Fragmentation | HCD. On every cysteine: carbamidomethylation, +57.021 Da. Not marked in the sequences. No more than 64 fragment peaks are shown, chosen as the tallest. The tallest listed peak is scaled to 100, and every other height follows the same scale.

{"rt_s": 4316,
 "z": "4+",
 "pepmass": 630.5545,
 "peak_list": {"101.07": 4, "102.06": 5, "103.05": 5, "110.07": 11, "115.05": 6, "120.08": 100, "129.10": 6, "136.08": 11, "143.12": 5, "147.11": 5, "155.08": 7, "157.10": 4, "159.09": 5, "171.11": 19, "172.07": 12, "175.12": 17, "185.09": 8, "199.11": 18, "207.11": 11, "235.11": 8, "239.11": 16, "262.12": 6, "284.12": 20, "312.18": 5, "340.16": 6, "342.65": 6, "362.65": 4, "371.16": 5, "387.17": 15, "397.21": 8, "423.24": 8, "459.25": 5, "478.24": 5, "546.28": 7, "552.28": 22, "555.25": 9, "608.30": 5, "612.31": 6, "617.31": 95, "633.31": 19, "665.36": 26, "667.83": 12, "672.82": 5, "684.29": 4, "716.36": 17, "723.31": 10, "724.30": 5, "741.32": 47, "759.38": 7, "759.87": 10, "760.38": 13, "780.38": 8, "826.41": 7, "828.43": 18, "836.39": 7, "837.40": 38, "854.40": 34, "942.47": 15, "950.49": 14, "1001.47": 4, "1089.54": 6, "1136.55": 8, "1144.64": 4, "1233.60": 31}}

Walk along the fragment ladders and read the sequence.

Precursor m/z = 630.5545, charge = 4+, neutral mass = 2518.189 Da.

y ions: C-terminus first, starting mass water plus a proton (19.018):
y1 175.12: +156.10 = R
y2 312.18: +137.06 = H
y3 459.25: +147.07 = F
y4 546.28: +87.03 = S
y5 633.31: +87.03 = S
y6 780.38: +147.07 = F
y7 837.40: +57.02 = G
y8 950.49: +113.09 = L/I
y ion 1136.55: +186.06 = a gap that could be W, or A + D, or E + G
y ion 1233.60: +97.05 = P
Delta mass, final y ion to intact peptide (MH+): 1285.60 = an open gap

b series, N-terminal residue first, counted from a proton (1.007):
b2 239.11: +238.10 = a gap that could be H + T
b3 340.16: +101.05 = T
b5 555.25: +215.09 = a gap that could be N + T, or Q + S
b6 684.29: +129.04 = E
b7 741.32: +57.03 = G
b8 854.40: +113.08 = L/I
b9 1001.47: +147.07 = F

Across the two ladders, b 1001.47 to the complement of y 1233.60: 285.13 = a gap that could be E + R, or V + W

Together the steps give [gap 238.10]T[gap 215.09]EGLF[gap 285.13]P[gap 186.06]LGFSSFHR, with each open stretch written as its mass. L is written for L/I.

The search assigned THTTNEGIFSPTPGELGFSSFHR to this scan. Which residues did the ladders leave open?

- TH: calculated 238.107, observed 238.10
- TN: calculated 215.091, observed 215.09
- SPT: calculated 285.132, observed 285.13
- GE: calculated 186.064, observed 186.06
The whole peptide comes to 2518.188 Da, against 2518.189 measured.

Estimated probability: 99%
Identified fragments:
102.06,E immonium
110.07,H immonium
120.08,F immonium
143.12,int(GI-CO)
155.08,int(PG)
157.10,int(SP-CO)
171.11,int(GI)
175.12,y1
185.09,int(SP)
199.11,int(PT)
207.11,int(FS-CO)
235.11,int(FS)
239.11,b2
284.12,int(PGE)
312.18,y2
340.16,b3
342.65,b6 2+
362.65,b7-NH3 2+
371.16,b7 2+
397.21,int(PGEL)
459.25,y3
546.28,y4
555.25,b5
608.30,y11-H2O 2+
617.31,y11 2+
633.31,y5
667.83,y12 2+
684.29,b6
716.36,y13 2+
723.31,b7-H2O
724.30,b7-NH3
741.32,b7
759.87,y14 2+
760.38,y14 2+ M+1
780.38,y6
826.41,a8
836.39,b8-H2O
837.40,y7
854.40,b8
950.49,y8
1001.47,b9
1136.55,y10
1233.60,y11